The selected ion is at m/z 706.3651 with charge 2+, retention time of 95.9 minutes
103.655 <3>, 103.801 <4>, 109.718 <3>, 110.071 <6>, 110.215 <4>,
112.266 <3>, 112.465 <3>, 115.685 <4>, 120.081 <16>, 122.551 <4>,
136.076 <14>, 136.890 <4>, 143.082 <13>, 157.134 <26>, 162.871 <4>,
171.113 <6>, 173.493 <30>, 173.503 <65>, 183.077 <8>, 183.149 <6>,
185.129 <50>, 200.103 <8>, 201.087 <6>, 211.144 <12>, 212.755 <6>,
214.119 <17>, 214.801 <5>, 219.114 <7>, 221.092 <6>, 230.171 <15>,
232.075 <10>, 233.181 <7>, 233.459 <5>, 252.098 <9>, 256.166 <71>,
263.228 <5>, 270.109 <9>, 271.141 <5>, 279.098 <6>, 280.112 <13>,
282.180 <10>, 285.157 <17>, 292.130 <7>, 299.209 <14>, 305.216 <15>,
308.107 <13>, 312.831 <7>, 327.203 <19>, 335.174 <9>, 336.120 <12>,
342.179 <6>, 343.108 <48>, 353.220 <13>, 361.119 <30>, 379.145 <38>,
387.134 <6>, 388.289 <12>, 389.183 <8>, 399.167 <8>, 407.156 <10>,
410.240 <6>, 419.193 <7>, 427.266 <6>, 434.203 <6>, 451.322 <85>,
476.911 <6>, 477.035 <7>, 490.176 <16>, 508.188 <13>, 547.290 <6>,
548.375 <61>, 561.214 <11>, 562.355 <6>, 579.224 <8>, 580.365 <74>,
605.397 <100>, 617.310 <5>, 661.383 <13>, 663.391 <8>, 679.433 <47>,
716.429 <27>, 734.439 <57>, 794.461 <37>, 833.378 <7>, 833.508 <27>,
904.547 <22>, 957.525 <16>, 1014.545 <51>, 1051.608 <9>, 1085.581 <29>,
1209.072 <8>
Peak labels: 451.322 = y1, 548.375 = y2, 605.397 = y3, 734.439 = y4, 833.508 = y5, 904.547 = y6, 1051.608 = y7, 201.087 = b2, 361.119 = b3, 508.188 = b4, 579.224 = b5, 716.429 = y4-H2O, 183.077 = b2-H2O, 343.108 = b3-H2O, 490.176 = b4-H2O, 561.214 = b5-H2O, 379.145 = int(AC[Carbamidomethyl]F), 120.081 = imm(F), 305.216 = tag ion
Peptide call: EAC[Carbamidomethyl]FAVEGPK[TMTpro] 0.99
Mods: carbamidomethylation on C3 and a TMTpro tag on K10
Calculated mass: 1410.7138 Da
Explained intensity: 38%
Source protein: Albumin (ALB, P02769)
Position in protein: 588-597
Species: Bos taurus
Neutral mass: 1410.716 Da
Order not shown by the fragments: E1-A2

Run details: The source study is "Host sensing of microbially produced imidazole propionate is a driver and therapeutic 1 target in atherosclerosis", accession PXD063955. The biological source of the sample is Mus musculus. Digested with trypsin. Recorded with HCD fragmentation (instrument: Orbitrap Fusion).